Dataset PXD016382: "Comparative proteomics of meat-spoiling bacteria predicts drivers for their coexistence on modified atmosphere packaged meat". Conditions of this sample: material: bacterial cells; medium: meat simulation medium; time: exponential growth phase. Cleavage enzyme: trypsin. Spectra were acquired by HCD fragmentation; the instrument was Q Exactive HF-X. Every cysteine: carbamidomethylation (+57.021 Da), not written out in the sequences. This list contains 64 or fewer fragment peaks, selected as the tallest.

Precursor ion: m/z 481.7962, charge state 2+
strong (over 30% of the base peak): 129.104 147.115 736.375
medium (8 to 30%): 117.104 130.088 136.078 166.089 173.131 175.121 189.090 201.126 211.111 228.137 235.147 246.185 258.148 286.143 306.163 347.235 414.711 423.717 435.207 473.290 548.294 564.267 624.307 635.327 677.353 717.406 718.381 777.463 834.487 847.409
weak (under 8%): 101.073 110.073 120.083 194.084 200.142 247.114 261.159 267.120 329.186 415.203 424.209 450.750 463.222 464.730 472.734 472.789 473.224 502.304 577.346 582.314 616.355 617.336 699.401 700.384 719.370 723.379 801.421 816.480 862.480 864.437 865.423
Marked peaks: 129.104 is y1-H2O; 130.088 is y1-NH3; 147.115 is y1; 246.185 is y2; 347.235 is y3; 472.789 is precursor-H2O^2+; 577.346 is y5; 616.355 is b6; 699.401 is b7-H2O; 700.384 is b7-NH3; 717.406 is b7; 777.463 is y7; 816.480 is b8; 834.487 is y8
Sequence: KGSLMVTVK - near certain
Mods: none; Molecular formula: C42H79N11O12S; Calculated mass: 961.5630 Da; Precursor mass error: +15.4 ppm; Matched intensity: 25%; Source protein: M42 family metallopeptidase (RAK27_07515, A0AAW9K5J0); Location: 45-53; Measured neutral mass: 961.578 Da; Residues whose order the peaks leave open: S3-L4, M5-V6
Further peaks fit a co-eluting peptide: VQTSIEMR [z=2] - 175.121 is y1; 228.137 is b2; 306.163 is y2; 329.186 is b3; 435.207 is y3; 548.294 is y4; 635.327 is y5; 736.375 is y6; 864.437 is y7